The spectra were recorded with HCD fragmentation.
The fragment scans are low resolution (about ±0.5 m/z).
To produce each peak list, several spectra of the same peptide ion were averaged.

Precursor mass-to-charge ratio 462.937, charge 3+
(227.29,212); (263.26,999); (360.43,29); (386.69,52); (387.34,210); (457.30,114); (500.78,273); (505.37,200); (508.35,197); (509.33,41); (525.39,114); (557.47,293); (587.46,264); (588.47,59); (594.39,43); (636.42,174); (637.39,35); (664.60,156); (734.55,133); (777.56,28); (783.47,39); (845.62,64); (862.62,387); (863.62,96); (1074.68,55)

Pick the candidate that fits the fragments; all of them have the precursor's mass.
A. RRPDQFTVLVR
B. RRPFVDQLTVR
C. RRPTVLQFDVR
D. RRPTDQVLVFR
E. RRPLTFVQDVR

Choose A, RRPDQFTVLVR. Matches (b and y ions) = 9 for A, 3 for B, 4 for C, 1 for D and 3 for E.

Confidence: confident
Fragment matches: y3 = 387.34, y5 = 587.46, y6 = 734.55, y7 = 862.62, y9 = 1074.68, b4 = 525.39, b4 2+ = 263.26, b8 2+ = 500.78, b9 2+ = 557.47, y7-NH3 = 845.62, b4-NH3 = 508.35, b5-NH3 = 636.42, b6-NH3 = 783.47, precursor-H2O 3+ = 457.30, b4-NH3 iso1 = 509.33, y5 iso1 = 588.47, b5-NH3 iso1 = 637.39, y7 iso1 = 863.62